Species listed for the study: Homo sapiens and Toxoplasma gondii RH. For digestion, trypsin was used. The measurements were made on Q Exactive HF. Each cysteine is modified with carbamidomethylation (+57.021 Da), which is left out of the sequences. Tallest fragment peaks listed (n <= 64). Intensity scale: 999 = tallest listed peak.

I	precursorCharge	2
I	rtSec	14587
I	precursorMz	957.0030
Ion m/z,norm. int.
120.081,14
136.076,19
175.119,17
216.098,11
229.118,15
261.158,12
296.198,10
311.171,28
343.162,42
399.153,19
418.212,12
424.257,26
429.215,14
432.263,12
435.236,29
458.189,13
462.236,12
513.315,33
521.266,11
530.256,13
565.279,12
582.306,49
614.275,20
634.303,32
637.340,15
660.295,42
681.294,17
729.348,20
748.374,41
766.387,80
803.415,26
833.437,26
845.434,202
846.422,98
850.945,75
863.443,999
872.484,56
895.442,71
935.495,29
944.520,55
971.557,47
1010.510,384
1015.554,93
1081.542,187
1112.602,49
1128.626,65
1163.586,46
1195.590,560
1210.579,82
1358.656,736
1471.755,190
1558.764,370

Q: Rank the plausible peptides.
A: LLQSLYNAFPPSFPYR, 99%

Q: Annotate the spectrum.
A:
120.081,imm(F)
136.076,imm(Y)
175.119,y(1)
216.098,QS internal
418.212,y(3)-NH3
424.257,b(4)-H2O
429.215,FPPS internal
435.236,y(3)
462.236,LYNA internal
565.279,y(4)-NH3
582.306,y(4)
748.374,y(6)-H2O
766.387,y(6)
845.434,y(7)-H2O
846.422,y(7)-NH3
863.443,y(7)
1010.510,y(8)
1081.542,y(9)
1195.590,y(10)
1358.656,y(11)
1558.764,y(13)

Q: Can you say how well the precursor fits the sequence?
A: With a calculated m/z of 957.0014, the error comes to +1.6 ppm.